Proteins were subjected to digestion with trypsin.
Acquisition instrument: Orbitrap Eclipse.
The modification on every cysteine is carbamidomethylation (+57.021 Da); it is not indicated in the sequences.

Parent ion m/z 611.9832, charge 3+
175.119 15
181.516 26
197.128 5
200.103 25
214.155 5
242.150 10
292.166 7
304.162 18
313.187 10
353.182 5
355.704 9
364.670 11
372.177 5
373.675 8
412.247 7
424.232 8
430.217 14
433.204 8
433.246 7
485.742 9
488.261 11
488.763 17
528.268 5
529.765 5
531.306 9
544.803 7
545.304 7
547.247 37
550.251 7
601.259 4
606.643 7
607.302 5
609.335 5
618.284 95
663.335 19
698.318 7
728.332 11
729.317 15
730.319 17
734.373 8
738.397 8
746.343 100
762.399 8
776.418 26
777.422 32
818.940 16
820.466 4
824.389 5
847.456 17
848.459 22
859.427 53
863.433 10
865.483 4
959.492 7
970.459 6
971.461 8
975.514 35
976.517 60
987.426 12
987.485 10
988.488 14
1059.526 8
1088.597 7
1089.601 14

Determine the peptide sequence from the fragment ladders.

For precursor m/z 611.9832 and charge 3+: neutral mass 1832.928 Da.

Start at 19.018 (water plus a proton) and follow the y series from the C-terminus:
y1 175.119: +156.101 = R
y2 304.162: +129.043 = E
y3 433.204: +129.042 = E
y4 547.247: +114.043 = N
y5 618.284: +71.037 = A
y6 746.343: +128.059 = Q
y7 859.427: +113.084 = L/I
y8 987.485: +128.058 = Q
From the last y ion to the whole peptide (MH+): 846.45 = a stretch of undetermined residues

From a start of one proton (1.007), the b ions read from the N-terminal end:
b2 292.166: +291.159 = a gap that could be K + Y
b4 550.251: +258.085 = a gap consistent with E + E
b5 663.335: +113.084 = L/I
b6 776.418: +113.083 = L/I
b7 847.456: +71.038 = A
b8 975.514: +128.058 = Q
b9 1088.597: +113.083 = L/I

Reading, N- to C-terminus: [291.159 Da][258.085 Da]LLAQLQANEER (unresolved stretches are given as masses). Mass does not tell L from I, so L stands for either.

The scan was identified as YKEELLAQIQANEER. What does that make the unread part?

- YK: calculated 291.158, observed 291.159
- EE: calculated 258.085, observed 258.085
Total: 1832.927 Da calculated, 1832.928 Da from the precursor.

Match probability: 99%
Marked peaks: [(175.119, "y1+"), (304.162, "y2+"), (433.204, "y3+"), (547.247, "y4+"), (618.284, "y5+"), (746.343, "y6+"), (373.675, "y6++"), (859.427, "y7+"), (430.217, "y7++"), (987.485, "y8+"), (529.765, "y9++"), (292.166, "b2+"), (550.251, "b4+"), (663.335, "b5+"), (776.418, "b6+"), (847.456, "b7+"), (424.232, "b7++"), (975.514, "b8+"), (488.261, "b8++"), (1088.597, "b9+"), (544.803, "b9++"), (601.259, "y5-NH3+"), (728.332, "y6-H2O+"), (729.317, "y6-NH3+"), (364.670, "y6-H2O++"), (970.459, "y8-NH3+"), (200.103, "int AQ"), (214.155, "int QI-CO"), (242.150, "int QI"), (313.187, "int LAQ"), (372.177, "int EEL"), (545.304, "b9++ iso1")]